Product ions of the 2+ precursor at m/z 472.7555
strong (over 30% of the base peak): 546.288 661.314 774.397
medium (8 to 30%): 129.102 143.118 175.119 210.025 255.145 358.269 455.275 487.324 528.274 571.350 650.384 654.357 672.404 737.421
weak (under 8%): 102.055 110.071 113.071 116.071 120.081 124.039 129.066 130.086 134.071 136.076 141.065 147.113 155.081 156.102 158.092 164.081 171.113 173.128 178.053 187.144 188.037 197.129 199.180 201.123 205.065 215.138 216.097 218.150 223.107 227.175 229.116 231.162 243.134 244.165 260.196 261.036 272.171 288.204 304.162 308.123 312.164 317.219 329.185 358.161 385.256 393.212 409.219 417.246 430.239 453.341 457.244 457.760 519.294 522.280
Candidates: {"AVIDEIER": 0.99}
Mods: none
Elemental formula: C40H69N11O15
Matched intensity: 49%
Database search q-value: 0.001
Protein match: 3-ketoacyl-CoA synthase (CHLRE_17g722150v5, A0A2K3CQF4)
Neutral mass: 943.496 Da
Order not fixed by the main ion series: A1-V2
Fragment assignments: y1 175.119, y2 304.162, y3 417.246, y4 546.288, y5 661.314, y6 774.397, b2 171.113, b5 528.274, y1-NH3 158.092, a2 143.118, ID-CO internal 201.123, EI-CO internal 215.138, ID internal 229.116, EI internal 243.134, IDE internal 358.161, Imm-E 102.055
Apparently also in the isolation window: GM[Oxidation]SYGLGLK/2 at m/z 471.24, with y1 147.113, b2 205.065, y2 260.196, y3 317.219, y5 487.324, y6 650.384, y7 737.421

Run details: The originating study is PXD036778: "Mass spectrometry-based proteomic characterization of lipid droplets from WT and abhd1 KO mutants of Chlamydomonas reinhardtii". The sample analysed here came from Chlamydomonas reinhardtii. Lipid droplets were isolated from nitrogen-starved Chlamydomonas reinhardtii wild type and two abhd1 insertional knockout mutants. Label-free proteomics compares the LD protein composition between the mutants and wild type, with three replicates each. Experimental condition: material: isolated lipid droplets; treatment: nitrogen starvation; genotype: abhd1-1 knockout. Proteins were digested with trypsin. The instrument was Q Exactive HF.